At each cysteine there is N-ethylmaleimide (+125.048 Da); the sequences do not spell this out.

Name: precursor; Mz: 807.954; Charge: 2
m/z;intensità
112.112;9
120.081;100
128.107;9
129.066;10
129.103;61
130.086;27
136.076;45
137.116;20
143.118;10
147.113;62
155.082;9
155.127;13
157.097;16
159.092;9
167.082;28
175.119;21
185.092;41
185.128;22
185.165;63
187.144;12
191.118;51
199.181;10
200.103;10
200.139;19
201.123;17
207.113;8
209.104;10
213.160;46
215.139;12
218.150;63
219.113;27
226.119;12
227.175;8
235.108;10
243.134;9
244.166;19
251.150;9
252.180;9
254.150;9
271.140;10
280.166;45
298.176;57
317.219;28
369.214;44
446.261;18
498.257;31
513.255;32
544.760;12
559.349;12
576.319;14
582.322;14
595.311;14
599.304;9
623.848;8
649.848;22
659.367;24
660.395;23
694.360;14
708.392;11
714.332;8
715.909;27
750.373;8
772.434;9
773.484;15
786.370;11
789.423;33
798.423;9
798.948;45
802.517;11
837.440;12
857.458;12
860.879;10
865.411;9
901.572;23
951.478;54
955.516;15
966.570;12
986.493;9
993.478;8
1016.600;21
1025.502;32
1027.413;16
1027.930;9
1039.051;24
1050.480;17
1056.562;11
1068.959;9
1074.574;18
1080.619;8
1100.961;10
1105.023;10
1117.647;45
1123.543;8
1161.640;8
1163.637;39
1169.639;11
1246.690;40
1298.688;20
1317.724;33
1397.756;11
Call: [Delta:H(2)C(2)]-ASLAETDKITLEVAK
How sure: 65%
Could also be: other 35%
Measured neutral mass: 1613.893 Da
Ion assignments: 129.10 is y1-H2O, 130.09 is y1-NH3, 147.11 is y1, 157.10 is a2, 167.08 is b2-H2O, 185.09 is b2, 185.13 is LA internal, 187.14 is IT-CO internal, 200.14 is y2-H2O, 201.12 is y2-NH3, 215.14 is IT internal, 218.15 is y2, 243.13 is LE internal, 280.17 is b3-H2O, 298.18 is b3, 317.22 is y3, 369.21 is b4, 446.26 is y4, 498.26 is b5, 559.35 is y5, 576.32 is b11-H2O++, 599.30 is b6, 623.85 is y11++, 649.85 is b12++, 659.37 is y12++, 660.40 is y6, 714.33 is b7, 715.91 is y13++, 773.48 is y7, 798.95 is precursor-H2O++, 901.57 is y8, 955.52 is b9, 1016.60 is y9, 1056.56 is b10, 1117.65 is y10, 1169.64 is b11, 1246.69 is y11, 1298.69 is b12, 1317.72 is y12, 1397.76 is b13

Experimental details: This one is from Drosophila melanogaster. Sample details: strain: S2R+; material: cells; silac mix: Hakai knockdown (heavy) vs lacZ control knockdown (light), forward. For digestion, trypsin was used. Instrument: Q Exactive Plus (fragmentation by HCD).